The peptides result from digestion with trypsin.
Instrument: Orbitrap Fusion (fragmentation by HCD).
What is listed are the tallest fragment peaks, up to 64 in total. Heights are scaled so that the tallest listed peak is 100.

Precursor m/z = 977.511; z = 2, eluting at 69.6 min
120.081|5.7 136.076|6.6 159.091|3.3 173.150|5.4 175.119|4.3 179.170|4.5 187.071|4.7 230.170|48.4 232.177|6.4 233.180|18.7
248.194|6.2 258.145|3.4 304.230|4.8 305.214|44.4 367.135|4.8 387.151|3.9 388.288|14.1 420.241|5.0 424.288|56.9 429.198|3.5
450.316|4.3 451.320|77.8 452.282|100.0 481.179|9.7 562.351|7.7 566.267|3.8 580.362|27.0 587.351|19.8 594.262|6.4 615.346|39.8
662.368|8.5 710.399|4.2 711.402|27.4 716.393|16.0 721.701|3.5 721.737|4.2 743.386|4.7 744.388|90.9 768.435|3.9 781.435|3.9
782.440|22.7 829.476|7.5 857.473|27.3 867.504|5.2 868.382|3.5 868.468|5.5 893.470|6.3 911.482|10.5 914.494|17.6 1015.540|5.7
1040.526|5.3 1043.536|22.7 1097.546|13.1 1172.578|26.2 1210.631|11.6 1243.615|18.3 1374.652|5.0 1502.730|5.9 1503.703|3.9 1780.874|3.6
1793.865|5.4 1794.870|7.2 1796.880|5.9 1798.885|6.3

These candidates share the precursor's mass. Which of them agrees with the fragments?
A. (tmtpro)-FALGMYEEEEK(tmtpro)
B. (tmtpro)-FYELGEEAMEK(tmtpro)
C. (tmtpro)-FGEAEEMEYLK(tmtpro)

Answer: B
Matching b and y ions: 6 for A, 19 for B and 4 for C.

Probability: 99%
What each peak is:
  451.320 y1
  580.362 y2
  711.402 y3
  782.440 y4
  911.482 y5
  1040.526 y6
  1097.546 y7
  1210.631 y8
  1502.730 y10
  452.282 b1
  615.346 b2
  744.388 b3
  857.473 b4
  914.494 b5
  1043.536 b6
  1172.578 b7
  1243.615 b8
  1374.652 b9
  1503.703 b10
  562.351 y2-H2O
  893.470 y5-H2O
  424.288 a1
  587.351 a2
  716.393 a3
  829.476 a4
  1015.540 a6
  187.071 GE internal
  387.151 GEEA internal
  429.198 ELGE internal
  120.081 immonium F
  136.076 immonium Y
  305.214 cleaved tag